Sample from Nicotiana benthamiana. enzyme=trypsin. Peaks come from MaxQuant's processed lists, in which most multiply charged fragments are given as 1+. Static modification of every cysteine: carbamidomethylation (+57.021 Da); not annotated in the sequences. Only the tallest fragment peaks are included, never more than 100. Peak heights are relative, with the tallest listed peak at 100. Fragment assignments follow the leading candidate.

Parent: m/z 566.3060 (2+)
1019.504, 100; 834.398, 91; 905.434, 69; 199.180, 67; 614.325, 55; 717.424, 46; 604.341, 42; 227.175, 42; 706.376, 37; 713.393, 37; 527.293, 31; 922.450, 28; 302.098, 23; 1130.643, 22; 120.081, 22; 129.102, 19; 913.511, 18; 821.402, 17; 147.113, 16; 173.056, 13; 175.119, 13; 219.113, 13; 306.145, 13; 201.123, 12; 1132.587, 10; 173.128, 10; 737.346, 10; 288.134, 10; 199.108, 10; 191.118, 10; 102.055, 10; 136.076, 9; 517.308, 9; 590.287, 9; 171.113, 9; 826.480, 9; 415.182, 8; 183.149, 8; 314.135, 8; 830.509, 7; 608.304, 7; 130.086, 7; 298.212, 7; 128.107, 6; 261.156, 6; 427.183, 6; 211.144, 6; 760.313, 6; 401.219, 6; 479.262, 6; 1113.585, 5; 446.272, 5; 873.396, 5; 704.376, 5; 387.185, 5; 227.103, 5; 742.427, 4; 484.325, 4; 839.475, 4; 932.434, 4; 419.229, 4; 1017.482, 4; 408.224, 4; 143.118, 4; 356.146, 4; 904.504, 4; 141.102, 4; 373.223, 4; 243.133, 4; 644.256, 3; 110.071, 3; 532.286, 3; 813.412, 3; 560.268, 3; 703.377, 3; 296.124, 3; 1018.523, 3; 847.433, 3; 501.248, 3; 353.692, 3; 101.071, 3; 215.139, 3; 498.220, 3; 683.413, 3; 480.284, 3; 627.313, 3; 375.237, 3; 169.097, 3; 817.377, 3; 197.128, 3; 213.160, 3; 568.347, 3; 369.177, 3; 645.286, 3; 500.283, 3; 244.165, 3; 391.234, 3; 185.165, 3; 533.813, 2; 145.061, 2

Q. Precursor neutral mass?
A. Evaluating 2 × (m/z − 1.00728) gives 1130.597 Da.

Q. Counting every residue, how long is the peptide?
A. 10 amino acid residues.

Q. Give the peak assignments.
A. 147.113 [y1 +K], 261.156 [y2 +N], 408.224 [y3 +F], 479.262 [y4 +A], 608.304 [y5 +E], 737.346 [y6 +E], 369.177 [y6^2], 834.398 [y7 +P], 905.434 [y8 +A], 1018.523 [y9 +I], 227.175 [b2 +LI], 298.212 [b3 +A], 129.102 [y1-H2O], 130.086 [y1-NH3], 590.287 [y5-H2O], 817.377 [y7-NH3], 501.248 [y9-NH3^2], 706.376 [b7-H2O], 199.180 [a2], 356.146 [int(PEE)], 427.183 [int(APEE)], 102.055 [imm E], 120.081 [imm F]

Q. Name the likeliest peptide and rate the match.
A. LIAPEEAFNK
Est. probability: 0.99

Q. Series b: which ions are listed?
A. b2 and b3.

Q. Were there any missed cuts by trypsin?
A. There are none.

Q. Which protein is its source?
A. OBERON-like protein (PVIP, Q84N38), residues 380 to 389.